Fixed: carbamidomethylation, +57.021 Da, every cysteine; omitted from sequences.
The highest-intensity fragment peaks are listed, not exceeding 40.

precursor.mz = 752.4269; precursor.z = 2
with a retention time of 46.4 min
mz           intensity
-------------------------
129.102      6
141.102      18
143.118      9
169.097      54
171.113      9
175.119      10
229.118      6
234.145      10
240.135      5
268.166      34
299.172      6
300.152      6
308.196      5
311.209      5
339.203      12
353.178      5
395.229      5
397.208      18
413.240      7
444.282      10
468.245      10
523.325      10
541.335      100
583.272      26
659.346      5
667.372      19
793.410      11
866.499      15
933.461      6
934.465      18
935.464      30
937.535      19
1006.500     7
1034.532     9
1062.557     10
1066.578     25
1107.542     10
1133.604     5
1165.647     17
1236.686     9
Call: VAPAVEADPLPPLSK, 99%
Modified residues: none; Elemental formula: C69H114N16O21; Monoisotopic mass: 1502.8344 Da; Intensity explained: 76%; Bonds covered: 9 of 14; Protein: Outer membrane protein (FRAAL0749, Q0RSN8); Location: 57-71; Taxon: Frankia alni; Stretches of unproven order: V1-A2, D8-L10, P12-L13, S14-K15
Interpreted peaks: {"y1-H2O": 129.102, "internal AP-CO": 141.102, "a2": 143.118, "internal AP": 169.097, "b2": 171.113, "internal VE": 229.118, "y2": 234.145, "internal APA": 240.135, "b3": 268.166, "internal PLP": 308.196, "a4": 311.209, "b4": 339.203, "internal PPLS": 395.229, "internal PAVE": 397.208, "y4": 444.282, "internal PAVEA": 468.245, "y5-H2O": 523.325, "y5": 541.335, "internal PAVEAD": 583.272, "y13^2": 667.372, "y8": 866.499, "y9": 937.535, "y10": 1066.578, "y11": 1165.647, "y12": 1236.686}
Looks chimeric with: ELGVTAFEGAEVQR, 2+, precursor 753.38. Ions: y1 175.119, y6 659.346, y8 935.464, y9 1006.500, y10 1107.542

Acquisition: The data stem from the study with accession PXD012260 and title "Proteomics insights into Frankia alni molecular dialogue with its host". Sample from Frankia alni ACN14a. Enzymatic digestion was performed using trypsin. Analysis was carried out on Q Exactive.